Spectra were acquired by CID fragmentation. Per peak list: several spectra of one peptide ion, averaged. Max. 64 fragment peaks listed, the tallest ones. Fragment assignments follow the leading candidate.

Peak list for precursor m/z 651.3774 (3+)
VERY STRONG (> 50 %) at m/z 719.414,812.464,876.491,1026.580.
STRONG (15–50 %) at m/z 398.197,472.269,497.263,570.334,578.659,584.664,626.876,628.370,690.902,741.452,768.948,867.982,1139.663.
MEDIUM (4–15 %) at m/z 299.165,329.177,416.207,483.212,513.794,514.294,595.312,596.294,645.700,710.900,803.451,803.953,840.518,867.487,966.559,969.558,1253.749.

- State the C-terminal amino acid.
  K = lysine.

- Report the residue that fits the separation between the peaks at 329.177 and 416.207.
  The peaks are 87.030 apart, matching serine (S) with residue mass 87.032.

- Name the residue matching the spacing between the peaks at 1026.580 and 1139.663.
  Measured gap 113.083 versus residue mass 113.084: a match to leucine or isoleucine (L/I).

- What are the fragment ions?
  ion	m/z
y15 2+	812.464
y13 2+	719.414
y16 2+	876.491
y9	1026.580
y16-NH3 2+	867.982
y14 2+	768.948
y10	1139.663
y11 2+	626.876
y10 2+	570.334
y4	472.269
b5-H2O	497.263
y6	741.452
y5	628.370
b4-H2O	398.197
y12 2+	690.902
y16 3+	584.664
b4	416.207
y7	840.518
y16-H2O 2+	867.487
b3	329.177
y9 2+ isotope	514.294
y9 2+	513.794
y13-NH3 2+	710.900
y8	969.558
y15-NH3 2+	803.953
int(GQI)	299.165
y15-H2O 2+	803.451

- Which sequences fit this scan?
  SLQSVGQIIGEVLRPLDK, very high, 99%